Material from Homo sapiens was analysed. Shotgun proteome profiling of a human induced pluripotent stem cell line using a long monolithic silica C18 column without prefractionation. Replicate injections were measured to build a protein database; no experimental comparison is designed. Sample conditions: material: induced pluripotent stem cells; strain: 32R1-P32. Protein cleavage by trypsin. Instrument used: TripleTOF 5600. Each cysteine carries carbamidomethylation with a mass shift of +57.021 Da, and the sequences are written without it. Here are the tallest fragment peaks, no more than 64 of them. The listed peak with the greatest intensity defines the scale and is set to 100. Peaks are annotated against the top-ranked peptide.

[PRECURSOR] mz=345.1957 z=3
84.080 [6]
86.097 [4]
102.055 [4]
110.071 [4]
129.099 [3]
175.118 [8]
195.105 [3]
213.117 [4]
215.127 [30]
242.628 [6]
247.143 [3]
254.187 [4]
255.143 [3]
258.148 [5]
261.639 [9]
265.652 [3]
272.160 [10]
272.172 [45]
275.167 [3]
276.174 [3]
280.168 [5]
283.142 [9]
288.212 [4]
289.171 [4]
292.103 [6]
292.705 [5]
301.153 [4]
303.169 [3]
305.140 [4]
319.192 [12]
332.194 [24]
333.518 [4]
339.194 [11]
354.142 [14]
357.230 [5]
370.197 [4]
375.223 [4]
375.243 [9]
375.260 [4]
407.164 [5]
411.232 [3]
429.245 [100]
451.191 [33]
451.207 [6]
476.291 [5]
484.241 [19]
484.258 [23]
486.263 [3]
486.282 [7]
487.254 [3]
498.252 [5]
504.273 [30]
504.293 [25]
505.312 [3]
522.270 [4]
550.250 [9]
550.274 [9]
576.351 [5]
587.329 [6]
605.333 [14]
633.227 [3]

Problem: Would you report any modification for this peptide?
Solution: The answer is no.

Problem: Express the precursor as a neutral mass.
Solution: Neutral mass: 1032.565 Da; formula: (m/z − 1.00728) × 3.

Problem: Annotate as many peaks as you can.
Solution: 275.167 is y(2) +QK | 332.194 is y(3) +G | 429.245 is y(4) +P | 215.127 is y(4)++ | 265.652 is y(5)++ +T | 276.174 is b(2) +KF | 375.243 is b(3) +V | 504.273 is b(4) +E | 605.333 is b(5) +T | 303.169 is b(5)++ | 258.148 is y(2)-NH3 | 357.230 is b(3)-H2O | 486.263 is b(4)-H2O | 487.254 is b(4)-NH3 | 587.329 is b(5)-H2O | 476.291 is a(4) | 339.194 is prec-H2O+++ | 283.142 is int. PGQ | 84.080 is imm(K-NH3) | 102.055 is imm(E)

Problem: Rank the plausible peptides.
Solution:
- KFVETPGQK: 98%